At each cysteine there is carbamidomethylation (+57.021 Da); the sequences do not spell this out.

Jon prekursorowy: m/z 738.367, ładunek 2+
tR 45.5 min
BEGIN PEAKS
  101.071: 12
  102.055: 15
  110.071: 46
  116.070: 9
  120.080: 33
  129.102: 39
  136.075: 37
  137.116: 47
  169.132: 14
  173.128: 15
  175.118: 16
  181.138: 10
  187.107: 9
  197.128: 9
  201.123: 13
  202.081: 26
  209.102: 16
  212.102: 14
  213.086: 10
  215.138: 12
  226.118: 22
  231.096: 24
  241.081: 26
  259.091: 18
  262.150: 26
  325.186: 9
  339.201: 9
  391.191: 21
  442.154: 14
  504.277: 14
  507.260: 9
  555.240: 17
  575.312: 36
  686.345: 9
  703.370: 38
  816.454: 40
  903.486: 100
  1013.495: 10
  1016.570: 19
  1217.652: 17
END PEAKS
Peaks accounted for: Imm-Q (101.071) | a1 (102.055) | internal LS-CO (173.128) | y1 (175.118) | internal LS (201.123) | internal SN (202.081) | a2 (231.096) | b2-H2O (241.081) | b2 (259.091) | y2 (262.150) | y3 (391.191) | b4-H2O (442.154) | y4 (504.277) | b5-H2O (555.240) | y5 (575.312) | y6-NH3 (686.345) | y6 (703.370) | y7 (816.454) | y8 (903.486) | y9 (1016.570) | y11 (1217.652)
Proposed sequence: EESNLSLQALESR [99%]
Mods: none; Elemental formula: C60H102N18O25; Share of listed intensity explained: 59%; Bonds covered: 10 of 12; Protein: Aminoacyl tRNA synthase complex-interacting multifunctional protein 2 (AIMP2, Q13155); Residues: 46-58; Species: Homo sapiens

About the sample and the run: The sample originates from Homo sapiens. Recorded for this sample: material: cell lysate; method: SILAC, Q Exactive; silac pair: MCF-10A vs MCF-7. Ions fragmented via HCD.